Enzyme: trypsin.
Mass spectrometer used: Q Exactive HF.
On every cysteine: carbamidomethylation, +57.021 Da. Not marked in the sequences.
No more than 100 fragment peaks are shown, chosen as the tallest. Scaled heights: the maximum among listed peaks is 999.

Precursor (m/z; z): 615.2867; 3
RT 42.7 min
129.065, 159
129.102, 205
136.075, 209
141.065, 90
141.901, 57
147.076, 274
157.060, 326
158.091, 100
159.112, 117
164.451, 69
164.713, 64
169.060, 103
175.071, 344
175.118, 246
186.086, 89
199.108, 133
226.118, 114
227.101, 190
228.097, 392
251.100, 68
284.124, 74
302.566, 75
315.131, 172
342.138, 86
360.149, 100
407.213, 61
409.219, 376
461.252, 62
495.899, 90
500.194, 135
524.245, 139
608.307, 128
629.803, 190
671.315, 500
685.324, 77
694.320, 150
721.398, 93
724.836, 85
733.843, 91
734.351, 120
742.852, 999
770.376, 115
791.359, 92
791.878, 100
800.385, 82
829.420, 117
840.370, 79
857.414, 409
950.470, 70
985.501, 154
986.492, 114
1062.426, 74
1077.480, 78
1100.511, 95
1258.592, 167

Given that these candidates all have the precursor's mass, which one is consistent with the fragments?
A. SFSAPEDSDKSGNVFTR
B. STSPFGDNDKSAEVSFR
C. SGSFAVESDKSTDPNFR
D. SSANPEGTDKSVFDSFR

SSANPEGTDKSVFDSFR, option D. Matches (b and y ions) = 1 for A, 2 for B, 1 for C and 13 for D.

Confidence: 99%
Fragment annotation:
147.076,a2
157.060,b2-H2O
158.091,y1-NH3
175.071,b2
175.118,y1
186.086,int. AN
199.108,int. PE-CO
227.101,int. PE
228.097,b3-H2O
284.124,int. PEG
342.138,b4-H2O
360.149,b4
409.219,y3
500.194,int. PEGTD
524.245,y4
629.803,y11++
671.315,y5
685.324,y12-H2O++
694.320,y12++
733.843,y13-H2O++
734.351,y13-NH3++
742.852,y13++
770.376,y6
791.359,y14-NH3++
857.414,y7
985.501,y8
1258.592,y11